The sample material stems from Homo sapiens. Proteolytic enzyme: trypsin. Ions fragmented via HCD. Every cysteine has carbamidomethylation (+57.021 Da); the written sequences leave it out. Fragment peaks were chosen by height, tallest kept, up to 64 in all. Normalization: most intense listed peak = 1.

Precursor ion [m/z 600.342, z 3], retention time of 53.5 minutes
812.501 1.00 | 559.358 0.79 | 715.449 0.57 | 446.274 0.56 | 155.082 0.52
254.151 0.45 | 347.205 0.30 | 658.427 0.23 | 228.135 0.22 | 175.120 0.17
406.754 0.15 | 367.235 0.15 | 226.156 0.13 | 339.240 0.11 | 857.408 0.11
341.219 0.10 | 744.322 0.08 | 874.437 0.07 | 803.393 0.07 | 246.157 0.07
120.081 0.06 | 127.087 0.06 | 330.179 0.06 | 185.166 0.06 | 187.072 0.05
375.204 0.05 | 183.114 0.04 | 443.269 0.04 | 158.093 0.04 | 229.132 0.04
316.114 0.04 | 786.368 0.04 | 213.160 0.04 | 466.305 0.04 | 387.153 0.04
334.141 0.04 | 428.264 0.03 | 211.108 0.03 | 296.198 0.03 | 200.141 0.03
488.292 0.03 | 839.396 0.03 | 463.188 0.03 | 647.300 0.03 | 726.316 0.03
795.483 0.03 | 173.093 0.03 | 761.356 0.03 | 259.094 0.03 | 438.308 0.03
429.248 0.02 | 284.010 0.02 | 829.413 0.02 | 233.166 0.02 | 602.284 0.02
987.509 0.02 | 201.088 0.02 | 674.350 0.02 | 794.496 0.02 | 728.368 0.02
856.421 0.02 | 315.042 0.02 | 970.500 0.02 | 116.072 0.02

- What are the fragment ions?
  175.120 = y1, 246.157 = y2, 347.205 = y3, 446.274 = y4, 559.358 = y5, 658.427 = y6, 715.449 = y7, 812.501 = y8, 406.754 = y8^2, 228.135 = b2, 341.219 = b3, 488.292 = b4, 674.350 = b6, 803.393 = b7, 874.437 = b8, 987.509 = b9, 158.093 = y1-NH3, 229.132 = y2-NH3, 330.179 = y3-NH3, 428.264 = y4-H2O, 429.248 = y4-NH3, 794.496 = y8-H2O, 795.483 = y8-NH3, 211.108 = b2-NH3, 786.368 = b7-NH3, 856.421 = b8-H2O, 857.408 = b8-NH3, 970.500 = b9-NH3, 200.141 = a2, 127.087 = PG-CO internal, 155.082 = PG internal, 173.093 = TA internal, 185.166 = VL-CO internal, 187.072 = GE internal, 201.088 = EA internal, 213.160 = VL internal, 254.151 = PGV internal, 259.094 = EE internal, 316.114 = GEE internal, 334.141 = FGE internal, 367.235 = LPGV internal, 375.204 = NLF internal, 387.153 = GEEA internal, 466.305 = PGVLV internal, 120.081 = imm F

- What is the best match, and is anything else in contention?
  1. INLFGEEALPGVLVTAR (very high)

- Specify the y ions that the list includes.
  y1, y2, y3, y4, y5, y6, y7 and y8.

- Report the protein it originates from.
  G-protein coupled receptor 161 (GPR161, Q8N6U8), residues 476 to 492.